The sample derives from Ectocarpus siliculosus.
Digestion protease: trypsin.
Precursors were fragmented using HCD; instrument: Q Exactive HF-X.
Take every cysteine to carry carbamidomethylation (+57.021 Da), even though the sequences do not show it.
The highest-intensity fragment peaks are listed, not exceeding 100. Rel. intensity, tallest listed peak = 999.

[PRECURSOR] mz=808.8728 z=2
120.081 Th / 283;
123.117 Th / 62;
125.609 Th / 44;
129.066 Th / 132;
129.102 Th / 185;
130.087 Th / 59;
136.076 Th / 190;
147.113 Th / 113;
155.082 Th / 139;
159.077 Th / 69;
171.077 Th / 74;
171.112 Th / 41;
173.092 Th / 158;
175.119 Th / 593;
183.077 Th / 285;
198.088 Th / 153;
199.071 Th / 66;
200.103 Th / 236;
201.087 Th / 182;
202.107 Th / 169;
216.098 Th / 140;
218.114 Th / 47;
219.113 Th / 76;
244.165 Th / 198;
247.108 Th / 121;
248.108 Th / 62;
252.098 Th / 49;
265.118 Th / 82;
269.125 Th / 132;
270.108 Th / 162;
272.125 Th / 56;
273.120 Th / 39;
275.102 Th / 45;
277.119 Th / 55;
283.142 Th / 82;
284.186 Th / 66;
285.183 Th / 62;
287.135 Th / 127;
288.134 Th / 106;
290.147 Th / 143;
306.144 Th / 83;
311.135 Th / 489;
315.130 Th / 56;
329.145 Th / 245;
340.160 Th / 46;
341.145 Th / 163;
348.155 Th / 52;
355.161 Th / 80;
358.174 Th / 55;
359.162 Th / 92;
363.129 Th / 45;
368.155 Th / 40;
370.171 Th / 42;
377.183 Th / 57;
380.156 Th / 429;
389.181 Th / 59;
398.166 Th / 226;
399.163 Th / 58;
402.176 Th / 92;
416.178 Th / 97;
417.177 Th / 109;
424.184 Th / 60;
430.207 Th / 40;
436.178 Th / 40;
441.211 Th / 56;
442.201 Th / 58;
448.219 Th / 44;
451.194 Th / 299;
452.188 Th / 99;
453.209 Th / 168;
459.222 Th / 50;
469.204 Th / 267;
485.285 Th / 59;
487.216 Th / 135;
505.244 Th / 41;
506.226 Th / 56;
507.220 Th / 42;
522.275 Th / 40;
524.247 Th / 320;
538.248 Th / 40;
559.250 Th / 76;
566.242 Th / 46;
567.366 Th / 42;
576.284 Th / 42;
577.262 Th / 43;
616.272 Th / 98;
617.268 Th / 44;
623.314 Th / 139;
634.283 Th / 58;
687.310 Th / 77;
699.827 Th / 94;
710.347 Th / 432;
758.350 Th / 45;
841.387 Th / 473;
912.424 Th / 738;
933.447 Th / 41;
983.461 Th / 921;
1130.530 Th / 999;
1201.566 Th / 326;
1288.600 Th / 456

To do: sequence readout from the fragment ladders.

The neutral mass of the precursor (m/z 808.8728, 2+) is 1615.731 Da.

The y ions, taken from the C-terminus, build up from water plus a proton (19.018):
y1 175.119: +156.101 = R
y2 290.147: +115.028 = D
y3 453.209: +163.062 = Y
y4 524.247: +71.038 = A
y5 623.314: +99.067 = V
y6 710.347: +87.033 = S
y7 841.387: +131.040 = M
y8 912.424: +71.037 = A
y9 983.461: +71.037 = A
y10 1130.530: +147.069 = F
y11 1201.566: +71.036 = A
y12 1288.600: +87.034 = S
Gap from the last y ion to MH+: 328.14 = an unread stretch

Beginning at a proton (1.007), read the b ions from the N-terminus:
b2 201.087: +200.080 = a gap (could be A + E, in either order)
b3 329.145: +128.058 = Q
b4 416.178: +87.033 = S
b5 487.216: +71.038 = A
b6 634.283: +147.067 = F

Combined: <200.080>QSAFAAMSVAYDR. These steps give only the mass of each gap.

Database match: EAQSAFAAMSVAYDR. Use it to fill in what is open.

EA weighs 200.080, for the gap of 200.080.
Total: 1615.730 Da calculated, 1615.731 Da from the precursor.

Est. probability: 0.99
Peak labels: [(120.081, "immonium F"), (136.076, "immonium Y"), (159.077, "internal SA"), (171.112, "internal VA"), (173.092, "a2+"), (175.119, "y1+"), (183.077, "b2-H2O+"), (198.088, "internal QS-H2O"), (200.103, "internal AQ"), (201.087, "b2+"), (216.098, "internal QS"), (219.113, "internal AF"), (269.125, "internal AQS-H2O"), (273.120, "y2-NH3+"), (287.135, "internal AQS"), (288.134, "internal SAF-H2O"), (290.147, "y2+"), (306.144, "internal SAF"), (311.135, "b3-H2O+"), (329.145, "b3+"), (358.174, "internal AQSA"), (377.183, "internal SAFA"), (398.166, "b4-H2O+"), (416.178, "b4+"), (436.178, "y3-NH3+"), (453.209, "y3+"), (459.222, "a5+"), (469.204, "b5-H2O+"), (487.216, "b5+"), (507.220, "y4-NH3+"), (524.247, "y4+"), (616.272, "b6-H2O+"), (623.314, "y5+"), (634.283, "b6+"), (687.310, "b7-H2O+"), (699.827, "y13-H2O++"), (710.347, "y6+"), (758.350, "b8-H2O+"), (841.387, "y7+"), (912.424, "y8+"), (983.461, "y9+"), (1130.530, "y10+"), (1201.566, "y11+"), (1288.600, "y12+")]